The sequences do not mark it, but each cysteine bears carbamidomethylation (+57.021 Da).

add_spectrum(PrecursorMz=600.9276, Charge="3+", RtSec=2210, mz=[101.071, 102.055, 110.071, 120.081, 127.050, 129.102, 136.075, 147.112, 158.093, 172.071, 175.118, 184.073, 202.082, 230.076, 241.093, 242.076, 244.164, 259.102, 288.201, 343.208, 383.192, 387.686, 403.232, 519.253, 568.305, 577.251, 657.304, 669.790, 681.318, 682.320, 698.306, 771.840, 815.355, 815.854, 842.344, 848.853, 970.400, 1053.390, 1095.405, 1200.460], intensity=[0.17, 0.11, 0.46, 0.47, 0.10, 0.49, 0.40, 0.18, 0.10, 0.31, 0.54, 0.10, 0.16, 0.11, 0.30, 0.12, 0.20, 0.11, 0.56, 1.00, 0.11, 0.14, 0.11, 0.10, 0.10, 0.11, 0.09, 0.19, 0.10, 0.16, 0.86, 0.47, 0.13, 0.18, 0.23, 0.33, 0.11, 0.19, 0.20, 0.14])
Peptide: NGSFGGQYSECRDPAR 99%
PTMs: only the fixed ones
Monoisotopic mass: 1799.7645 Da
Precursor mass error: -2.0 ppm
Matched intensity: 57%
From protein: A-kinase anchor protein 8 (AKAP8, O43823)
Protein positions: 163-178
Taxon: Homo sapiens
Measured neutral mass: 1799.761 Da
Interpreted peaks: y1 (175.118) | y3 (343.208) | y6++ (387.686) | y9++ (577.251) | y11++ (669.790) | y12++ (698.306) | y13++ (771.840) | y14++ (815.355) | b2 (172.071) | b3 (259.102) | y1-NH3 (158.093) | b3-H2O (241.093) | b3-NH3 (242.076) | immonium Q (101.071) | immonium E (102.055) | immonium F (120.081) | immonium Y (136.075) | y14++ M+1 (815.854)

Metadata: The origin of the sample is Homo sapiens. Experimental condition: material: cells; treatment: bait: FLAG-S-USP46; extract: tandem affinity purification (anti-FLAG then S-protein). The proteins underwent trypsin digestion. Spectra were acquired by HCD fragmentation; the instrument was Q Exactive.